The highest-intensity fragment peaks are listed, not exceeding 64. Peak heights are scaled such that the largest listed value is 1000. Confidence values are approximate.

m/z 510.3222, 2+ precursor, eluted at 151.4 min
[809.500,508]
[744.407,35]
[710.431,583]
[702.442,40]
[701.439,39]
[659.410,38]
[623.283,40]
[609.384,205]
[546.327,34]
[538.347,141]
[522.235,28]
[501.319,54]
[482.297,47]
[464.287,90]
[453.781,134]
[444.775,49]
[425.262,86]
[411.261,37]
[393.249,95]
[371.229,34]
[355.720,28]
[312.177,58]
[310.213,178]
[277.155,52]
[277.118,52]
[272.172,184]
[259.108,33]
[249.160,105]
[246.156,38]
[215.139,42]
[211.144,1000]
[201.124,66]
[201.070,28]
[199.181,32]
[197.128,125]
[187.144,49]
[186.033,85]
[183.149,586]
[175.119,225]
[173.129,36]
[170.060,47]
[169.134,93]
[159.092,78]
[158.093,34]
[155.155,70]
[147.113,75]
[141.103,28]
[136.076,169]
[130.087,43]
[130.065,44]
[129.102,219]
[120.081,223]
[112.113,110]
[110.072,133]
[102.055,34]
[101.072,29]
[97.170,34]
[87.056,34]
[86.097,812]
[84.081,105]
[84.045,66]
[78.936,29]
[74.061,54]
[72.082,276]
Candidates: {"[Delta:H(2)C(2)]-LAVTALLHR": "likely"}
Precursor neutral mass: 1018.630 Da
Peak annotations: 175.119 -> y1 +R, 312.177 -> y2 +H, 425.262 -> y3 +L, 538.347 -> y4 +L, 609.384 -> y5 +A, 710.431 -> y6 +T, 355.720 -> y6^2, 809.500 -> y7 +V, 211.144 -> b2 +[Delta:H(2)C(2)]-LA, 310.213 -> b3 +V, 411.261 -> b4 +T, 482.297 -> b5 +A, 158.093 -> y1-NH3, 393.249 -> b4-H2O, 464.287 -> b5-H2O, 112.113 -> a1, 183.149 -> a2, 501.319 -> prec-H2O^2, 173.129 -> int VT-CO, 201.124 -> int VT, 72.082 -> V immonium, 74.061 -> T immonium, 86.097 -> L/I immonium, 110.072 -> H immonium

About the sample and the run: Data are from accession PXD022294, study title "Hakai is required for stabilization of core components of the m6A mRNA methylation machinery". In terms of species, the sample is from Drosophila melanogaster. Sample conditions: strain: S2R+; material: cells; genotype: control knockdown (lacZ dsRNA). Digested with trypsin. Instrument and fragmentation method: Q Exactive Plus, HCD.